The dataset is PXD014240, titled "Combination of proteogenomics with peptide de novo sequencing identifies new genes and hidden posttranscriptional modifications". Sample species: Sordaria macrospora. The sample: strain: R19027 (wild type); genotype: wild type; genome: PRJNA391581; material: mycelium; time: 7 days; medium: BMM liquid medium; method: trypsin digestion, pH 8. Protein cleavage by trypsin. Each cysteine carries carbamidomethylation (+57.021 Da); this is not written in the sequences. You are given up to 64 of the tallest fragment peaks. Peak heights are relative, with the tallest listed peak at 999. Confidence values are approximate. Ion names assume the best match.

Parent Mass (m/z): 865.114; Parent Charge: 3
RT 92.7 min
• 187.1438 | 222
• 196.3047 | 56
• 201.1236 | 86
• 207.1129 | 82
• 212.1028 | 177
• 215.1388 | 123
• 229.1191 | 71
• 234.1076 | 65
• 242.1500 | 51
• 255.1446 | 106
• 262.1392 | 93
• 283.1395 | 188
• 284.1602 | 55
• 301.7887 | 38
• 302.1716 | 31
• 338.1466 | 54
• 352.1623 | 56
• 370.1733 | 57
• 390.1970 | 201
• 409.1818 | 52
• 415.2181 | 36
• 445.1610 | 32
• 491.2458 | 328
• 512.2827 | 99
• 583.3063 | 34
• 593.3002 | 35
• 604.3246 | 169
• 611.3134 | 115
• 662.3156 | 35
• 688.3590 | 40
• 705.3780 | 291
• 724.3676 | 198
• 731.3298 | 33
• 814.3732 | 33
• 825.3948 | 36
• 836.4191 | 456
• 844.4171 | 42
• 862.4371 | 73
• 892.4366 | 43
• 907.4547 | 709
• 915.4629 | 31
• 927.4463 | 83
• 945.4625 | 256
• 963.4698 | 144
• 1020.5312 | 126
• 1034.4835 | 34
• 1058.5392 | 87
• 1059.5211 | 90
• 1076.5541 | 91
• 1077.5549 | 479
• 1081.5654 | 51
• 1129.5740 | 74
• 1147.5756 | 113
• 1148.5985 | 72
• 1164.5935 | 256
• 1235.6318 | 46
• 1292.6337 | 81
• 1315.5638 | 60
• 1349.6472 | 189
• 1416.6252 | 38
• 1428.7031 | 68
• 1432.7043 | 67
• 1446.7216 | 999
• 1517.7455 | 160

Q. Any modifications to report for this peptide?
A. No, there is none to report.

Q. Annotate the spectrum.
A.
187.1438 → a2
201.1236 → internal-LS
212.1028 → internal-PGG
215.1388 → b2
242.1500 → internal-GAI
262.1392 → y2
283.1395 → internal-APGG
284.1602 → b3-18
302.1716 → b3
370.1733 → internal-PGGAS
390.1970 → y4
491.2458 → y5
604.3246 → y6
688.3590 → b7-18
705.3780 → y7
836.4191 → y8
892.4366 → b9
907.4547 → y9
945.4625 → b10-18
963.4698 → b10
1020.5312 → y10
1058.5392 → b11-18
1076.5541 → b11
1077.5549 → y11
1129.5740 → b12-18
1147.5756 → y12-17
1164.5935 → y12
1235.6318 → y13
1292.6337 → y14
1349.6472 → y15
1428.7031 → y16-18
1446.7216 → y16
1517.7455 → y17

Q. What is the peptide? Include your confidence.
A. TLSLGSFEGAIAPGGASGLAMTITGADK
Est. probability: 99%

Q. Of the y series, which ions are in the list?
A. y2, y4, y5, y6, y7, y8, y9, y10, y11, y12, y13, y14, y15, y16 and y17.